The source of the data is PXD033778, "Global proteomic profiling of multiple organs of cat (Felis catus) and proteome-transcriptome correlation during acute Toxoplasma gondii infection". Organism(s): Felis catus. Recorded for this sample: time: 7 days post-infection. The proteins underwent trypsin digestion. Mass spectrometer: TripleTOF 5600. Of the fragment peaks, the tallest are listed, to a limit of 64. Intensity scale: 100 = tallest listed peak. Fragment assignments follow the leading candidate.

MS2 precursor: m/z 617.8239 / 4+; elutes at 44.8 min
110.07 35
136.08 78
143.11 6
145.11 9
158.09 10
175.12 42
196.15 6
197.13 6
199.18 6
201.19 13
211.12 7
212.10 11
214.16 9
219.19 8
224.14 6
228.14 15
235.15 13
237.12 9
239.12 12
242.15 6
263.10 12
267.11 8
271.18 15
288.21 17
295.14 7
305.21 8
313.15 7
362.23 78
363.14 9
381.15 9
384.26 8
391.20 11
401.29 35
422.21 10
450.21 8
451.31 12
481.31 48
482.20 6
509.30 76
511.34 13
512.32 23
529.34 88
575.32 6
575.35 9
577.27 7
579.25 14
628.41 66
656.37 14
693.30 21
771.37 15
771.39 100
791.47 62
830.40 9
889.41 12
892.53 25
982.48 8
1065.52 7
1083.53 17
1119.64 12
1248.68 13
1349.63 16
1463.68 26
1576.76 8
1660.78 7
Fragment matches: {"175.12": "y1 +R", "288.21": "y2 +L", "401.29": "y3 +L", "529.34": "y4 +Q", "628.41": "y5 +V", "791.47": "y6 +Y", "892.53": "y7 +T", "1119.64": "y9 +NL", "1248.68": "y10 +E", "362.23": "b1 +[iTRAQ8plex]-G", "509.30": "b2 +F", "656.37": "b3 +F", "771.39": "b4 +D", "982.48": "b6 +PN", "1083.53": "b7 +T", "1349.63": "b9 +HE", "1463.68": "b10 +N", "1576.76": "b11 +L", "158.09": "y1-17", "271.18": "y2-17", "384.26": "y3-17", "512.32": "y4-17", "1065.52": "b7-18", "1660.78": "b12-17", "830.40": "b12-18^2", "481.31": "a2", "263.10": "int. FD", "295.14": "int. FF", "391.20": "int. YVQ", "450.21": "int. PNTH", "579.25": "int. PNTHE", "693.30": "int. PNTHEN", "110.07": "immonium H", "136.08": "immonium Y", "305.21": "intact tag"}
Shortlist:
  [iTRAQ8plex]-GFFDPNTHENLTYVQLLR 0.99
Modifications: an iTRAQ 8-plex tag on the N-terminus
Formula: C106[13C]7H170N29[15N]O32
Precursor error: -5.6 ppm
Cleavages seen: 16 of 17
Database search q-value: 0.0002
Protein match: Epiplakin 1 (EPPK1, A0ABI7VST6)